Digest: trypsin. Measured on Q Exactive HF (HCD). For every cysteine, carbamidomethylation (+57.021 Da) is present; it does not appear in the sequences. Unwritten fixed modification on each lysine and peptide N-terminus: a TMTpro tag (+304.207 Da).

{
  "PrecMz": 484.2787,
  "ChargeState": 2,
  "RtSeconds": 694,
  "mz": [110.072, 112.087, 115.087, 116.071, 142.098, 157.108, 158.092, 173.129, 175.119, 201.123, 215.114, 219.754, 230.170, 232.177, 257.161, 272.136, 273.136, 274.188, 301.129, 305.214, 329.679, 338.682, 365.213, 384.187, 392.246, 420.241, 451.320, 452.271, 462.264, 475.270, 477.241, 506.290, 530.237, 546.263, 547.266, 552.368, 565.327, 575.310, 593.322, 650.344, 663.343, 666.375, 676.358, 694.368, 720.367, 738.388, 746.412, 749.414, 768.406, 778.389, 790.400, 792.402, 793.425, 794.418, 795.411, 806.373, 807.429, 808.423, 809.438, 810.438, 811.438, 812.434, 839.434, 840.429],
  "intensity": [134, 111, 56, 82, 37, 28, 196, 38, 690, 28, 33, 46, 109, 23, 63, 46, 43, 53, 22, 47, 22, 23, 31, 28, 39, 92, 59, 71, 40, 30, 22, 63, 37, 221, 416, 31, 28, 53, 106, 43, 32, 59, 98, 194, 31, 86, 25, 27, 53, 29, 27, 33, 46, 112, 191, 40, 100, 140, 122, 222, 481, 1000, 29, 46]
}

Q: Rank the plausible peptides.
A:
* SGGSTVR (secure)

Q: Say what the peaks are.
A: {"y1 +R": 175.119, "y2 +V": 274.188, "y4 +ST": 462.264, "b1 +S": 392.246, "b3 +GG": 506.290, "b4 +S": 593.322, "b5 +T": 694.368, "y1-H2O": 157.108, "y1-NH3": 158.092, "y2-NH3": 257.161, "b4-H2O": 575.310, "b5-H2O": 676.358, "a4": 565.327, "a5": 666.375, "p-H2O++": 475.270, "R-NH3 immonium": 112.087, "whole tag": 305.214}

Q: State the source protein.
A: Acid beta-fructofuranosidase 4, vacuolar (BFRUCT4, Q39041), residues 513 to 519; the same sequence is also encoded elsewhere (other genes: 11).

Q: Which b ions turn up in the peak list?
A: b1, b3, b4 and b5.